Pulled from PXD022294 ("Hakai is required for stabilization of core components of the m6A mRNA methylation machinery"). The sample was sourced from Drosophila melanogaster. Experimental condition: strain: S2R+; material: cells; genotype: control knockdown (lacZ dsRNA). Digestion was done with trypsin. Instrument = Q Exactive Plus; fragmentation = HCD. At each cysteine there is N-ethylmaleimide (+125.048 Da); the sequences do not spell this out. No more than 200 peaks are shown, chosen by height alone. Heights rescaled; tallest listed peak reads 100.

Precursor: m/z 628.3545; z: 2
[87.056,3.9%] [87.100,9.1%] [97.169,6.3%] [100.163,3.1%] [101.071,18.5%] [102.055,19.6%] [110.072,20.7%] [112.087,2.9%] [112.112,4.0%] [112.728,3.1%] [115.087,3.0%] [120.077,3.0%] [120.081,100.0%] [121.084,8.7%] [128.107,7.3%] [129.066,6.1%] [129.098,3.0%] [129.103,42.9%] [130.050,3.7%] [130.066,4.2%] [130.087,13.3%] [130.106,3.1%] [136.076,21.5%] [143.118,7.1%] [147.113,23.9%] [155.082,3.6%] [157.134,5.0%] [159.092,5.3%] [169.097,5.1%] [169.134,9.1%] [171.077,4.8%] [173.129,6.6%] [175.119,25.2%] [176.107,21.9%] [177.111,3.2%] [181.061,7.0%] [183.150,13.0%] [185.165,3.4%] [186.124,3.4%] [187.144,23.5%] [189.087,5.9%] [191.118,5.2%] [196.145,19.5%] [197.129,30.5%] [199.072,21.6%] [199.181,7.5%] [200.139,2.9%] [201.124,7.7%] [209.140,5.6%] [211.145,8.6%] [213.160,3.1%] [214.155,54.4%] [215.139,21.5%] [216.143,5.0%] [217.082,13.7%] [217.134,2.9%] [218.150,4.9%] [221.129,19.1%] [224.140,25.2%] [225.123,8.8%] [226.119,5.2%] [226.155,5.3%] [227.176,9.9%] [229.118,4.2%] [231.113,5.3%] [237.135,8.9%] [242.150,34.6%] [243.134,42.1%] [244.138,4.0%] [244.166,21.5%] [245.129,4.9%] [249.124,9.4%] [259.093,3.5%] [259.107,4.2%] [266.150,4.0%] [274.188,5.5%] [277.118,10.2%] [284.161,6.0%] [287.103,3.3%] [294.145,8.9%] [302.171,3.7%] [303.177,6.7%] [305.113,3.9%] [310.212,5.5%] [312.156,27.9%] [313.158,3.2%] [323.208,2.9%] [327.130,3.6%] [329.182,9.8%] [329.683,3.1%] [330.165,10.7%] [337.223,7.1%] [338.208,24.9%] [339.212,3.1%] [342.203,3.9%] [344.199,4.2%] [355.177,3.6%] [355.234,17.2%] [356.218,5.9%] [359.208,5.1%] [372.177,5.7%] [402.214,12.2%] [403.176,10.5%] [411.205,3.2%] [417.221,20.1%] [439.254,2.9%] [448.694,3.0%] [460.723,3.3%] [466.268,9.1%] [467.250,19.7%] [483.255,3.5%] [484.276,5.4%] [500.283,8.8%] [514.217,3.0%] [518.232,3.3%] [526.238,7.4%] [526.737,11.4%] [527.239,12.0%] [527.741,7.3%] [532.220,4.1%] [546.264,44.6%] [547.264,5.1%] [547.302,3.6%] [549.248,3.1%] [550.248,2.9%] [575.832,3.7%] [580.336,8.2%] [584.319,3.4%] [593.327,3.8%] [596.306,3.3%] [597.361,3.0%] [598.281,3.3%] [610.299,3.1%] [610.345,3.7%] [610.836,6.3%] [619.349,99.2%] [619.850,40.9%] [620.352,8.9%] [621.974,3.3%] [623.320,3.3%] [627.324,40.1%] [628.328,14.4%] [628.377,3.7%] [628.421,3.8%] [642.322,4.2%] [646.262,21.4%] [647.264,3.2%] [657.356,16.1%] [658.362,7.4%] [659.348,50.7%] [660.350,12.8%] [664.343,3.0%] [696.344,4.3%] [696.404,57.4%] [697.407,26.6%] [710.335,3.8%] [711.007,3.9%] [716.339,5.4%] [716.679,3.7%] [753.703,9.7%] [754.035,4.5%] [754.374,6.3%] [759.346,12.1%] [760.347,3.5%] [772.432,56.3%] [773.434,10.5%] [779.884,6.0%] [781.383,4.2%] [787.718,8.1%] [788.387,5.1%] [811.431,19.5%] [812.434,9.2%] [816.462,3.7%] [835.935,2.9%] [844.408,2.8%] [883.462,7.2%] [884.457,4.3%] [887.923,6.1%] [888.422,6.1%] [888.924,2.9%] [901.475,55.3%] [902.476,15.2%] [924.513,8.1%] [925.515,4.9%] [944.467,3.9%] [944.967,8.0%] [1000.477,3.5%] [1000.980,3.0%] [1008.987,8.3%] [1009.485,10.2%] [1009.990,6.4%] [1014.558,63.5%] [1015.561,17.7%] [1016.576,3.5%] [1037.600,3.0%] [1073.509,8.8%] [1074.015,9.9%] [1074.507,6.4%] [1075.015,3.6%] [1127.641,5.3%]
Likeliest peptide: QLLELLENQR
Match confidence: 0.99
Error: +1.0 ppm | Cleavages seen: 9 of 9 | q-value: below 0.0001 | Species: Drosophila melanogaster | Order taken from the database: none
What each peak is:
| m/z | ion |
|---|---|
| 87.06 | imm. N |
| 101.07 | a1 |
| 102.06 | imm. E |
| 112.09 | imm. R-NH3 |
| 175.12 | y1 |
| 214.16 | a2 |
| 224.14 | b2-H2O |
| 225.12 | b2-NH3 |
| 242.15 | b2 |
| 303.18 | y2 |
| 337.22 | b3-H2O |
| 338.21 | b3-NH3 |
| 339.21 | b3-NH3 iso1 |
| 355.23 | b3 |
| 356.22 | internal-LLE |
| 417.22 | y3 |
| 466.27 | b4-H2O |
| 467.25 | b4-NH3 |
| 484.28 | b4 |
| 546.26 | y4 |
| 547.26 | y4 iso1 |
| 580.34 | b5-NH3 |
| 597.36 | b5 |
| 619.35 | precursor-H2O^2+ |
| 619.85 | precursor-H2O^2+ iso1 |
| 620.35 | precursor-H2O^2+ iso2 |
| 642.32 | y5-NH3 |
| 659.35 | y5 |
| 660.35 | y5 iso1 |
| 772.43 | y6 |
| 773.43 | y6 iso1 |
| 883.46 | y7-H2O |
| 901.48 | y7 |
| 902.48 | y7 iso1 |
| 1014.56 | y8 |
| 1015.56 | y8 iso1 |
| 1127.64 | y9 |